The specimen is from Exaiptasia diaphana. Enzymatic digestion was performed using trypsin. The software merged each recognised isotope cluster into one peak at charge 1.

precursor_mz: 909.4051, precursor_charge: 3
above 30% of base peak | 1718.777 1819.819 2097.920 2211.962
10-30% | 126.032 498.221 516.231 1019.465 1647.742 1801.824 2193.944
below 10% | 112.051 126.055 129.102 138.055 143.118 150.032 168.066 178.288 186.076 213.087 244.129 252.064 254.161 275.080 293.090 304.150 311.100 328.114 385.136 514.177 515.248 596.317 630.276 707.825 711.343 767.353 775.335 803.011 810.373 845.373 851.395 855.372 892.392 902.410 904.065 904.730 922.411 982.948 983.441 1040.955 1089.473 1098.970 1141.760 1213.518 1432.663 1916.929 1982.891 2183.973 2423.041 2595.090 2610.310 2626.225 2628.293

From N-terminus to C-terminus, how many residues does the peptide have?
It has 25 residues.

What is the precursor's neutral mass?
Applying (m/z − 1.00728) × 3 yields 2725.193 Da.

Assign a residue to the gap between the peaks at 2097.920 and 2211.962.
The residue mass of asparagine (N) is 114.043, which matches the gap of 114.042.

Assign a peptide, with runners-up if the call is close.
1) RPNVEN(deam)GNHPTSQTNATYDNPDNGL (probable, 95%)

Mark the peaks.
m/z 515.248: y5
m/z 254.161: b2
m/z 596.317: b5
m/z 711.343: b6
m/z 1019.465: b9
m/z 1432.663: b13
m/z 767.353: b14^2
m/z 1647.742: b15
m/z 1718.777: b16
m/z 1819.819: b17
m/z 1982.891: b18
m/z 2097.920: b19
m/z 2211.962: b20
m/z 2595.090: b24
m/z 498.221: y5-NH3
m/z 707.825: b13-H2O^2
m/z 851.395: b16-NH3^2
m/z 1801.824: b17-H2O
m/z 982.948: b18-H2O^2
m/z 983.441: b18-NH3^2
m/z 1040.955: b19-NH3^2
m/z 2193.944: b20-H2O
m/z 2183.973: a20
m/z 213.087: int. PD

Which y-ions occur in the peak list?
y5.